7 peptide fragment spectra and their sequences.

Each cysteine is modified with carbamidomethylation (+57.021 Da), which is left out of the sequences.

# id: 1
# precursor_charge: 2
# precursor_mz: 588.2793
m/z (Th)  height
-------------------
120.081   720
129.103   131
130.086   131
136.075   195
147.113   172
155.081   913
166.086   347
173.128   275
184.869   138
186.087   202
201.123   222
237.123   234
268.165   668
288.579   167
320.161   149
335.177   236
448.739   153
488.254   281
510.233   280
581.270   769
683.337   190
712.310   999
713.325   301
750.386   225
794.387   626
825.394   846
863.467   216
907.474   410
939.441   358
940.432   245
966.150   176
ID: ASDHVAMLNAF
Estimated confidence: very strong
Other candidates: -
Formula: C51H78N14O16S
Precursor mass error: -0.0 ppm
Bond coverage: 6 of 10
Peaks accounted for: 120.081 -> immonium F; 166.086 -> y1; 186.087 -> internal NA; 237.123 -> y2; 510.233 -> b5; 581.270 -> b6; 712.310 -> b7; 825.394 -> b8; 939.441 -> b9

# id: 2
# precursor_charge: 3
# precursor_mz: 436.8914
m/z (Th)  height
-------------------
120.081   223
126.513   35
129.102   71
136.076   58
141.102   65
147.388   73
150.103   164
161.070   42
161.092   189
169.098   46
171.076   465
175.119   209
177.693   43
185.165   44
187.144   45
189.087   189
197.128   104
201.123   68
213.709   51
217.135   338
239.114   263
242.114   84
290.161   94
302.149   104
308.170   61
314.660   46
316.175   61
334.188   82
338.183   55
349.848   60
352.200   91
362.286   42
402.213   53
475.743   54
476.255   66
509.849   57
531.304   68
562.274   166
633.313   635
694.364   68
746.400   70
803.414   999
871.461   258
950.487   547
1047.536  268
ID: TSAPFGLASHYR picked at isotope +2
Estimated confidence: very strong
Other candidates: -
Formula: C59H87N17O17
Bond coverage: 9 of 11
Peaks accounted for: 120.081 -> immonium F; 136.076 -> immonium Y; 141.102 -> internal AP-CO; 161.092 -> a2; 169.098 -> internal AP; 171.076 -> b2-H2O; 175.119 -> y1; 189.087 -> b2; 242.114 -> b3-H2O; 302.149 -> internal PFG; 338.183 -> y2; 402.213 -> y7²⁺; 475.743 -> y8²⁺; 562.274 -> y4; 633.313 -> y5; 746.400 -> y6; 803.414 -> y7; 950.487 -> y8; 1047.536 -> y9

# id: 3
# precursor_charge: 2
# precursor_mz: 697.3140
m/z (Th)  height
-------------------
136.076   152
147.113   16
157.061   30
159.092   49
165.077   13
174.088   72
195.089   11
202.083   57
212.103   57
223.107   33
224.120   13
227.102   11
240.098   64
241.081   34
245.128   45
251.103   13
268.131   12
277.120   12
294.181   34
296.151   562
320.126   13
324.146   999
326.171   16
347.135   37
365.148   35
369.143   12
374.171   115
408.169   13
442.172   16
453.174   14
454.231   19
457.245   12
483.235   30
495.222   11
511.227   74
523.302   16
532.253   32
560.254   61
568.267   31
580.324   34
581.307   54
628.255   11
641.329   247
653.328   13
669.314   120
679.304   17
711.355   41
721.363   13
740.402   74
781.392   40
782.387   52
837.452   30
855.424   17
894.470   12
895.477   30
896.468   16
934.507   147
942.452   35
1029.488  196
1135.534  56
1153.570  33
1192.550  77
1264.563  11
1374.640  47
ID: NSYSSDVPSYFK
Estimated confidence: very strong
Other candidates: -
Formula: C63H88N14O22
Precursor mass error: -4.5 ppm
Bond coverage: 9 of 11
From protein: Uncharacterized protein LOC113493553 (LOC113493553, A0A7E5VGM1)
Location: 852-863
Peaks accounted for: 136.076 -> immonium Y; 147.113 -> y1; 174.088 -> a2; 202.083 -> b2; 294.181 -> y2; 347.135 -> b3-H2O; 365.148 -> b3; 457.245 -> y3; 495.222 -> internal PSYF; 641.329 -> y5; 740.402 -> y6; 855.424 -> y7; 942.452 -> y8; 1029.488 -> y9; 1192.550 -> y10

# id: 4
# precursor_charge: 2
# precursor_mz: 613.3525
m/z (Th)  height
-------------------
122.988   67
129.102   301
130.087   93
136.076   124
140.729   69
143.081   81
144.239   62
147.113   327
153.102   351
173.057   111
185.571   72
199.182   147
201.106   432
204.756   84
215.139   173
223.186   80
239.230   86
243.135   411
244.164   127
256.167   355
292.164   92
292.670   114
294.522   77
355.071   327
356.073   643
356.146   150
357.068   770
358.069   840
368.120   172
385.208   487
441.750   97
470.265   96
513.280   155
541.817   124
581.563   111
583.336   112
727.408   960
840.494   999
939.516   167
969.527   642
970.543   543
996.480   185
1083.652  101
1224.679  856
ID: AAIEILTHSAAK picked at isotope +1
Estimated confidence: very strong
Other candidates: -
Formula: C54H93N15O17
Bond coverage: 6 of 11
From protein: N-acetylneuraminate 9-O-acetyltransferase (LOC113498029, A0A7E5W058)
Location: 248-259
Peaks accounted for: 129.102 -> y1-H2O; 130.087 -> y1-NH3; 143.081 -> b2; 147.113 -> y1; 256.167 -> b3; 385.208 -> b4; 513.280 -> y5; 541.817 -> y10²⁺; 727.408 -> y7; 840.494 -> y8; 969.527 -> y9

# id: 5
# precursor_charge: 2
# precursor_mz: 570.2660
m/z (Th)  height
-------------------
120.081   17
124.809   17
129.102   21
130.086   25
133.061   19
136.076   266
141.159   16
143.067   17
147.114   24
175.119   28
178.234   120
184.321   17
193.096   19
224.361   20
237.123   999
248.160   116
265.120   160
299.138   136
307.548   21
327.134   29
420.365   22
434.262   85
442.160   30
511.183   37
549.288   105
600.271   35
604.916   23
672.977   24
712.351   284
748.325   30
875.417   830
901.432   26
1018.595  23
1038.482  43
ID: TYYYN[Deamidated]SVTK
Estimated confidence: very strong
Other candidates: -
Formula: C53H74N10O18
Precursor mass error: -0.7 ppm
Bond coverage: 7 of 8
From protein: Pre-mRNA-processing factor 40 homolog A isoform X1 (LOC113497376, A0A7E5VX70)
Location: 111-119
Peaks accounted for: 129.102 -> y1-H2O; 130.086 -> y1-NH3; 136.076 -> immonium Y; 147.114 -> y1; 237.123 -> a2; 248.160 -> y2; 265.120 -> b2; 299.138 -> internal YY-CO; 327.134 -> internal YY; 434.262 -> y4; 442.160 -> internal YYN[Deamidated]; 549.288 -> y5; 712.351 -> y6; 875.417 -> y7; 1038.482 -> y8

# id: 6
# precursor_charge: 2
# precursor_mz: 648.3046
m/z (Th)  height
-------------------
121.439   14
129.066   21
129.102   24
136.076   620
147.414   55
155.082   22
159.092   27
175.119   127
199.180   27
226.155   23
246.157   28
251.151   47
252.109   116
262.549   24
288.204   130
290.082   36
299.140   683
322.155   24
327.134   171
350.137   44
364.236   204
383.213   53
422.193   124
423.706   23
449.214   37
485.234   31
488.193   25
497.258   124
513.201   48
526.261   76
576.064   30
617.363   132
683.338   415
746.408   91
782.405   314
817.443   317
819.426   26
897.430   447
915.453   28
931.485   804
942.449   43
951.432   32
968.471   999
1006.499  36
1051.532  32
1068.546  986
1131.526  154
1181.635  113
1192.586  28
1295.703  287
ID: YYADVWNHAR picked at isotope +1
Estimated confidence: very strong
Other candidates: -
Formula: C60H79N17O16
Bond coverage: 9 of 9
From protein: YLP motif-containing protein 1 (LOC113495584, A0A7E5VPE4)
Location: 912-921
Peaks accounted for: 136.076 -> immonium Y; 159.092 -> immonium W; 175.119 -> y1; 246.157 -> y2; 252.109 -> internal NH; 299.140 -> a2; 327.134 -> b2; 350.137 -> internal YAD; 383.213 -> y3; 449.214 -> y7²⁺; 497.258 -> y4; 513.201 -> b4; 683.338 -> y5; 782.405 -> y6; 897.430 -> y7; 951.432 -> y8-NH3; 968.471 -> y8; 1131.526 -> y9

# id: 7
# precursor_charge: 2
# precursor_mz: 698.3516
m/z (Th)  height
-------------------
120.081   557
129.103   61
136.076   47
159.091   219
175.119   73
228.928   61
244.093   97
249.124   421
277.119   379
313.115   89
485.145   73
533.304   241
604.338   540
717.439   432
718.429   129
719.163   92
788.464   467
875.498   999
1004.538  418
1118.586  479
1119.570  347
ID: FENESALATLGSR picked at isotope +1
Estimated confidence: very strong
Other candidates: -
Formula: C59H95N17O22
Bond coverage: 7 of 12
From protein: 4'-phosphopantetheine phosphatase (LOC113492731, A0A7E5VD05)
Location: 133-145
Peaks accounted for: 120.081 -> immonium F; 175.119 -> y1; 244.093 -> internal EN; 249.124 -> a2; 277.119 -> b2; 533.304 -> y5; 604.338 -> y6; 788.464 -> y8; 875.498 -> y9; 1004.538 -> y10; 1118.586 -> y11

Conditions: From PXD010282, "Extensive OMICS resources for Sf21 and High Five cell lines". Species in the dataset: Spodoptera frugiperda and Trichoplusia ni. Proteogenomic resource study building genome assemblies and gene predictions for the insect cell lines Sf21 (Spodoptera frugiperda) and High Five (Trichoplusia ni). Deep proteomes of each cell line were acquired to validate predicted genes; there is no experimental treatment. Protease: trypsin. Fragment peaks have been charge-reduced to 1+ wherever their charge could be determined.